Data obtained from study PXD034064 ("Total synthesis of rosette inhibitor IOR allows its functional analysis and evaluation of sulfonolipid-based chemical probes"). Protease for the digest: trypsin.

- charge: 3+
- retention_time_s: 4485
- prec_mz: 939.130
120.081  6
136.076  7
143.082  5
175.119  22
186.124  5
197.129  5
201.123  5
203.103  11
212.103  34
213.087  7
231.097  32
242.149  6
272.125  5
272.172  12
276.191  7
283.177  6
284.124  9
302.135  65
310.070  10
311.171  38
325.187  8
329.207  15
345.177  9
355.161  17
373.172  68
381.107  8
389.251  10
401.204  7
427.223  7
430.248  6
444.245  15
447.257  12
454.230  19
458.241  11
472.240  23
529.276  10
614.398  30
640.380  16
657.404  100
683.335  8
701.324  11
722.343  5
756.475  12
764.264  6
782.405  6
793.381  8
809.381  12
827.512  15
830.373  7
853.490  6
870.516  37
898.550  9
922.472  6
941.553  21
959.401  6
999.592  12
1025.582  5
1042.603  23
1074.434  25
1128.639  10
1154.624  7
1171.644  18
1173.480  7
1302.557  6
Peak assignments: 175.119 is y1+, 389.251 is y3+, 657.404 is y5+, 329.207 is y5++, 756.475 is y6+, 870.516 is y7+, 941.553 is y8+, 1042.603 is y9+, 1171.644 is y10+, 231.097 is b2+, 302.135 is b3+, 373.172 is b4+, 472.240 is b5+, 683.335 is b7+, 782.405 is b8+, 186.124 is y3-H2O++, 640.380 is y5-NH3+, 853.490 is y7-NH3+, 1025.582 is y9-NH3+, 1154.624 is y10-NH3+, 213.087 is b2-H2O+, 284.124 is b3-H2O+, 355.161 is b4-H2O+, 454.230 is b5-H2O+, 203.103 is a2+, 345.177 is a4+, 444.245 is a5+, 143.082 is internal-AA, 197.129 is internal-VP, 212.103 is internal-PN, 242.149 is internal-AAV, 272.125 is internal-EAA, 311.171 is internal-VPN, 401.204 is internal-VETA, 458.241 is internal-PNVF, 529.276 is internal-PNVFA, 120.081 is imm(F)
Candidate peptides:
#1 TEAAVPNVFAGDEEDVETANVPK[+43.0058]TLR	good
Elemental formula: C120H191N33O45
Calculated monoisotopic mass: 2814.3672 Da
Share of listed intensity explained: 73%
Bond coverage: 14 of 25
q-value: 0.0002
From protein: Eukaryotic translation initiation factor 3 subunit L (PTSG_10220, F2UQN3)
Residues: 10-35
Taxon: Salpingoeca rosetta